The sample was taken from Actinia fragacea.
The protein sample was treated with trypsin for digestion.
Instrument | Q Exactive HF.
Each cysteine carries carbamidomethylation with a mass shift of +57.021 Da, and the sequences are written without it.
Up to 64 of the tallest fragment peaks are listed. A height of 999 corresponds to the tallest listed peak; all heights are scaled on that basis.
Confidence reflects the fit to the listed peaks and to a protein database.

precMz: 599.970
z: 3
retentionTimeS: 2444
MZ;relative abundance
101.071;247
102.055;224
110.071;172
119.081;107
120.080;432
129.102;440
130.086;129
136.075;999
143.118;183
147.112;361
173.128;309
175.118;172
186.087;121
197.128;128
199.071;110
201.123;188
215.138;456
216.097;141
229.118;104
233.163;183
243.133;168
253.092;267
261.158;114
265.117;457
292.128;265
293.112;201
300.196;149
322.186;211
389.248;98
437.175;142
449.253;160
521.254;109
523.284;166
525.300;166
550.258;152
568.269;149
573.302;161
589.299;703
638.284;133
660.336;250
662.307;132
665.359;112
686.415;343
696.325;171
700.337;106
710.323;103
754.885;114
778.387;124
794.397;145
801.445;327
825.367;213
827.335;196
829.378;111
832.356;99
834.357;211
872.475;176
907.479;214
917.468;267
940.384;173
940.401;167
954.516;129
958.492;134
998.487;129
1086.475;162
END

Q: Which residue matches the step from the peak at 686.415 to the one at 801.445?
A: A gap of 115.030 fits aspartate (D), residue mass 115.027.

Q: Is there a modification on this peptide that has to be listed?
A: The answer is no.

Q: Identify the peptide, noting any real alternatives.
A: DHTTLQETADSPLTIR (99%)

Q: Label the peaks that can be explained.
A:
ion	m/z
Q immonium	101.071
E immonium	102.055
H immonium	110.071
y(1)+	175.118
b(2)+	253.092
y(5)++	300.196
y(3)+	389.248
b(4)-H2O+	437.175
b(5)-H2O+	550.258
b(5)+	568.269
y(6)+	686.415
b(6)+	696.325
y(7)+	801.445
b(7)+	825.367
y(8)+	872.475

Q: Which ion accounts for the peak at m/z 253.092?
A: The ion b(2)+ gives the peak at m/z 253.092; it corresponds to the first 2 residues (DH), charge 1+.

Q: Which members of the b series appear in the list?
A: b2, b5, b6 and b7.